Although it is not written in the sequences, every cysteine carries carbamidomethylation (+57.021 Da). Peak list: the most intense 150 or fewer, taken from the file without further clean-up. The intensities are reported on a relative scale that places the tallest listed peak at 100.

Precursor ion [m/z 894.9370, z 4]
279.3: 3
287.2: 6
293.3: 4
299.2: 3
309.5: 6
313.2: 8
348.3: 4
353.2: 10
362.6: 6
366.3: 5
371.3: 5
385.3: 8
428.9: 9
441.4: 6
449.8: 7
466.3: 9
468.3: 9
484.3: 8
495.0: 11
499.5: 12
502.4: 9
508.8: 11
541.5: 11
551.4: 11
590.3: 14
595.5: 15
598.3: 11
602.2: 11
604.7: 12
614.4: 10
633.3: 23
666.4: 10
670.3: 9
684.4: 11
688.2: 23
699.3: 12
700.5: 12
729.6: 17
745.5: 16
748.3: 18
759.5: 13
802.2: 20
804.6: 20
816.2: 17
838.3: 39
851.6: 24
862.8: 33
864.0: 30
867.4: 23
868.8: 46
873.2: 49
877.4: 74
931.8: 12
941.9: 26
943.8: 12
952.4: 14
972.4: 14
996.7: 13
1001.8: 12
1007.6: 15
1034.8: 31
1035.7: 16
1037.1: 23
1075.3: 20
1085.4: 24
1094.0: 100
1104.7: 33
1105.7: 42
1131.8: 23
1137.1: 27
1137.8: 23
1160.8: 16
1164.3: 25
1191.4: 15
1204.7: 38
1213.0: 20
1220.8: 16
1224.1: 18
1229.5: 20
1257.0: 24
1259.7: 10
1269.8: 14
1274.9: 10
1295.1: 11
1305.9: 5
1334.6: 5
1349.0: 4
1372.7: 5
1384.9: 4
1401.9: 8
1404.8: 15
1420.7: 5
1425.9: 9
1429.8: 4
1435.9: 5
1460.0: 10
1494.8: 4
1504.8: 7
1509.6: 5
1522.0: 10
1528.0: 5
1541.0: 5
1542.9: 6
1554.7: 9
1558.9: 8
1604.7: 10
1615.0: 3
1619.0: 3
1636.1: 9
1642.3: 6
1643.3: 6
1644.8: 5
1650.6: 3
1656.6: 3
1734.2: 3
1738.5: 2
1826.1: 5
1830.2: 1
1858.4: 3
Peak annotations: y6 (590.3), y8 +DV (804.6), y11 +DAN (1104.7), y21++ (1094.0), y21+++ (729.6), y22++ +S (1137.1), y25++ +SST (1274.9), b7 (688.2), b30++ (1558.9), b7-H2O (670.3), b28-H2O++ (1435.9), y12++ or b12++ (602.2)
ID: LSTGDDVVELSSTSPEIGTVKEEVDANDVEGGSLK
Confidence: fairly confident, 90%
Alternatives: none close
PTMs: none
Molecular formula: C149H246N38O63
Theoretical neutral mass: 3575.7214 Da
Precursor mass error: -0.7 ppm
Share of listed intensity explained: 16%
Bonds covered: 8 of 34
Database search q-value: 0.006
Precursor neutral mass: 3575.719 Da
Stretches of unproven order: L1-V7, V8-L10, S11-T13, P15-V24, D25-N27, D28-V29, G31-K35

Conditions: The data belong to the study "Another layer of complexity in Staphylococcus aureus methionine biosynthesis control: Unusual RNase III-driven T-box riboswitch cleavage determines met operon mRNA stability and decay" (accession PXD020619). Sample source (organism): Staphylococcus aureus subsp. aureus str. Newman. Sample details: strain: Newman; material: cells; medium: chemically defined medium without methionine; treatment: methionine addition after methionine deprivation; dose: 10 mM methionine. Digestion protease: trypsin. Fragments were measured at unit resolution, so match them within 0.5 m/z.